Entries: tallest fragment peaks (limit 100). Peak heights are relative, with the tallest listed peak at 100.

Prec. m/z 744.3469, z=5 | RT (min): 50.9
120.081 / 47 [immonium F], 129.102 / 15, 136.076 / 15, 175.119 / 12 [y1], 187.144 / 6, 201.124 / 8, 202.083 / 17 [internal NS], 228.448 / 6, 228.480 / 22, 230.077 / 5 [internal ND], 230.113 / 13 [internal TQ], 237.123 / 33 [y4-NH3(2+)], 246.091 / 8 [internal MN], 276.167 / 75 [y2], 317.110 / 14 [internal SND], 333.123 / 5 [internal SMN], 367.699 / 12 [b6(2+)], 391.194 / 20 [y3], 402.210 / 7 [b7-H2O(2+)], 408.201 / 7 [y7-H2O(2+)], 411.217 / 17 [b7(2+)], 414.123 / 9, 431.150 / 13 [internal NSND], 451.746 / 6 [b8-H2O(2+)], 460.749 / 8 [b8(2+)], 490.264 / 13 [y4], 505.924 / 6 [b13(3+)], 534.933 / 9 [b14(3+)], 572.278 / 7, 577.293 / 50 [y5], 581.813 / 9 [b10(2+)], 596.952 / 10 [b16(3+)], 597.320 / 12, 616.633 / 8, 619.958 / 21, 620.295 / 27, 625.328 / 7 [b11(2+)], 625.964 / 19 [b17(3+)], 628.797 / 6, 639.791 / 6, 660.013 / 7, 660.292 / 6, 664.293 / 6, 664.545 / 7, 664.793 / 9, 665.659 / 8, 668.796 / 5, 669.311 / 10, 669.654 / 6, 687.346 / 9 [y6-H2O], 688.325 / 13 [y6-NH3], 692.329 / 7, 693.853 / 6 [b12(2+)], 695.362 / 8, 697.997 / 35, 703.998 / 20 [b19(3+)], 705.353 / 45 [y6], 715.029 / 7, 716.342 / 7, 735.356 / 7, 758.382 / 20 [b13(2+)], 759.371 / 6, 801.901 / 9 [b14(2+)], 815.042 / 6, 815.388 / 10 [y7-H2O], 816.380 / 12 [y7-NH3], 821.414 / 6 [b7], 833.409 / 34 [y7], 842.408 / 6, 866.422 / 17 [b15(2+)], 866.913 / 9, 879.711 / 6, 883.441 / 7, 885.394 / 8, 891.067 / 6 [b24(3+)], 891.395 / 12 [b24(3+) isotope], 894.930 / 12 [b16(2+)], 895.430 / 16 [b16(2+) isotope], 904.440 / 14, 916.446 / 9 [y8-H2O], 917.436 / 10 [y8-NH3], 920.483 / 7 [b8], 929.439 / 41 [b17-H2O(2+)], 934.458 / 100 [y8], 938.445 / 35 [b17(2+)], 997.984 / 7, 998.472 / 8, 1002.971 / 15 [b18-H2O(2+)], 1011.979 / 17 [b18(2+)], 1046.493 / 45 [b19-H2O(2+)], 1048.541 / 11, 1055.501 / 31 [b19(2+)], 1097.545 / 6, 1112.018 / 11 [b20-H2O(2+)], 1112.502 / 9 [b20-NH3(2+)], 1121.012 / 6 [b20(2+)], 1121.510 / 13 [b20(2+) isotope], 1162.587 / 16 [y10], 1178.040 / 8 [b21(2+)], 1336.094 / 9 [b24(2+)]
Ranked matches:
1) RIPTEHSVLESHESEGSFSMNSNDITQQSVDTR (prob. 99%)
Modifications: none | Bonds covered: 25 of 32 | Protein match: Zinc finger and SCAN domain-containing protein 30 (ZSCAN30, Q86W11) | Position in protein: 265-297 | Measured neutral mass: 3716.698 Da | Order not shown by the fragments: R1-H6, L9-E10, S22-N23

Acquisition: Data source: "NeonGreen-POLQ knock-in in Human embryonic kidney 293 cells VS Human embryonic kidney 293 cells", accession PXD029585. Organism(s): Homo sapiens. Sample conditions: strain: HEK-293T; material: nuclear extract; extract: mNeonGreen-Trap immunoprecipitation. The proteins were cleaved with trypsin. Instrument = Orbitrap Exploris 480; fragmentation = HCD.